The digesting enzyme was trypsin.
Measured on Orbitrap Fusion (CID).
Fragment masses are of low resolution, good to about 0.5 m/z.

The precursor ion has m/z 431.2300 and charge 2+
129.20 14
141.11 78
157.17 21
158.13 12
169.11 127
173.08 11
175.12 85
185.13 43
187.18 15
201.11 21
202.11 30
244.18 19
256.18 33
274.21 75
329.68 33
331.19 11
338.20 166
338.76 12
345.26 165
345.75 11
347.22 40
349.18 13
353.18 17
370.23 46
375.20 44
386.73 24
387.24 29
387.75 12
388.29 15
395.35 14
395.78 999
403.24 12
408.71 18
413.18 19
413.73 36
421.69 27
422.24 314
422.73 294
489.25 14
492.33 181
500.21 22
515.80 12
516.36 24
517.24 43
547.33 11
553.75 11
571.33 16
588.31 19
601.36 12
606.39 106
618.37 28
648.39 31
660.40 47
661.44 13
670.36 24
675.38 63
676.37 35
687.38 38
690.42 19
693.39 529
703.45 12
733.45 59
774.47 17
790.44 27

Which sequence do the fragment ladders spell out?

Precursor m/z 431.2300 at 2+ works out to 860.445 Da neutral mass.

The y-ion series, read from the C-terminus, with a start of 19.018 (water plus a proton):
y1 175.12: +156.10 = R
y2 274.21: +99.09 = V
y3 345.26: +71.05 = A
y4 492.33: +147.07 = F
y5 606.39: +114.06 = N
y6 693.39: +87.00 = S
y7 790.44: +97.05 = P
Delta (MH+ - last y): 71.01 = A

b ions in order from the N-terminus, measured from a proton (1.007):
b2 169.11: +168.10 = possibly A + P (order not shown)
b4 370.23: +201.12 = possibly N + S (order not shown)
b5 517.24: +147.01 = F
b7 687.38: +170.14 = possibly A + V, or G + L/I (order not shown)
MH+ - H2O - last b ion: 156.06 = R

It matches APSNFAVR, which is 860.450 Da by calculation.

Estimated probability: 0.99
Peak labels: 395.78 is y7++ | 693.39 is y6 | 422.24 is precursor-H2O++ | 492.33 is y4 | 338.20 is y6-H2O++ | 345.26 is y3 | 169.11 is b2 | 606.39 is y5 | 175.12 is y1 | 141.11 is a2 | 274.21 is y2 | 675.38 is y6-H2O | 370.23 is b4 | 517.24 is b5 | 347.22 is y6++ | 687.38 is b7 | 790.44 is y7 | 670.36 is b7-NH3 | 500.21 is b5-NH3 | 157.17 is y1-H2O